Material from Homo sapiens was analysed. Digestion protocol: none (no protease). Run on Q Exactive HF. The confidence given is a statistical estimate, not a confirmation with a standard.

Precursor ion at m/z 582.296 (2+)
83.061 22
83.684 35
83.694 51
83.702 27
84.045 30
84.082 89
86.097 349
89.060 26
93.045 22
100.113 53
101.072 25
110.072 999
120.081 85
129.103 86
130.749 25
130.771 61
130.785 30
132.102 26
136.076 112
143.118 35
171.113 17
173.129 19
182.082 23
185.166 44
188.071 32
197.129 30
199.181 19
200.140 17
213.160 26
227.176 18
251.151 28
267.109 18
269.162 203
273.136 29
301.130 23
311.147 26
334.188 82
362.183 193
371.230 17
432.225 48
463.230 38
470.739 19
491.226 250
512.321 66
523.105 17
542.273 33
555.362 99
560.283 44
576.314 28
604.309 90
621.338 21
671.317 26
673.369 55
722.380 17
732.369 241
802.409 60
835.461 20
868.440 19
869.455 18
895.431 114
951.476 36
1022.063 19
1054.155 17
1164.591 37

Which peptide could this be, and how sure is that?
#1 [Gln->pyro-Glu]-QLHEIQYHL | 99%

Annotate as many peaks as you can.
84.05 a1 | 86.10 imm(L/I) | 101.07 imm(Q) | 110.07 imm(H) | 132.10 y1 | 136.08 imm(Y) | 197.13 a2 | 251.15 y2-H2O | 267.11 internal-HE | 269.16 y2 | 273.14 internal-YH-CO | 301.13 internal-YH | 334.19 a3 | 362.18 b3 | 432.23 y3 | 463.23 a4 | 491.23 b4 | 542.27 y4-H2O | 560.28 y4 | 576.31 a5 | 604.31 b5 | 673.37 y5 | 732.37 b6 | 802.41 y6 | 895.43 b7

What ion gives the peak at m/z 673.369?
That's y5 at m/z 673.369, in other words the last 5 residues (IQYHL), charge 1+.

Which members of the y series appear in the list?
y1, y2, y3, y4, y5 and y6.

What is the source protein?
Polyunsaturated fatty acid lipoxygenase ALOX12 (ALOX12, P18054), residues 353 to 361.